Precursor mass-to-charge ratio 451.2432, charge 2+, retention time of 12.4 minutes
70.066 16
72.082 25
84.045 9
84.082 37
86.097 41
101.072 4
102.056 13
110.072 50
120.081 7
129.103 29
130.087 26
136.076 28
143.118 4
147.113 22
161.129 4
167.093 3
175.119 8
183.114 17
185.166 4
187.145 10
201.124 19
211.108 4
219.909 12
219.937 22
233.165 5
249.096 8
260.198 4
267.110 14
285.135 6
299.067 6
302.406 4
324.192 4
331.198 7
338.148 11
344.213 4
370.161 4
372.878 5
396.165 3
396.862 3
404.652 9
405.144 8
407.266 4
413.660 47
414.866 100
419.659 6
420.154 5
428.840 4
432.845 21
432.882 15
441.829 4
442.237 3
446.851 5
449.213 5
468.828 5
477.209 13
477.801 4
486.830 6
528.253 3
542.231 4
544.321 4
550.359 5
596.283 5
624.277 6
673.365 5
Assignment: EVEHFIK (prob. 0.98)
Molecular formula: C42H64N10O12
Share of listed intensity explained: 40%
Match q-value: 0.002
Species: Saccharomyces cerevisiae
Neutral mass: 900.472 Da
Residues the ladder does not order: E1-V2
Matched peaks:
147.113: y(1) +K
260.198: y(2) +I
407.266: y(3) +F
544.321: y(4) +H
673.365: y(5) +E
129.103: y(1)-H2O
130.087: y(1)-NH3
211.108: b(2)-H2O
477.209: b(4)-H2O
624.277: b(5)-H2O
102.056: a(1)
201.124: a(2)
442.237: precursor-H2O^2
72.082: Imm-V
84.045: Imm-E-H2O
84.082: Imm-K-NH3
86.097: Imm-L/I
110.072: Imm-H
120.081: Imm-F

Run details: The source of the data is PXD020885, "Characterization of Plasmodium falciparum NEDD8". Organism of origin: Saccharomyces cerevisiae. The study asks whether Plasmodium falciparum NEDD8 is a functional NEDD8 that conjugates to cullins. HA-tagged PfNEDD8 or yeast Rub1 was expressed in a Saccharomyces cerevisiae rub1 deletion strain, and anti-HA immunoprecipitates were analysed by mass spectrometry in three independent experiments. Immunoprecipitates from the wild type strain served as the negative control. Experimental condition: strain: BY4741; material: anti-HA immunoprecipitate of cell lysate; genotype: wild type; treatment: anti-HA immunoprecipitation; medium: YPD; extract: in-gel tryptic digest. The peptides come from proteins digested with trypsin. Instrument and fragmentation method: Q Exactive HF, HCD.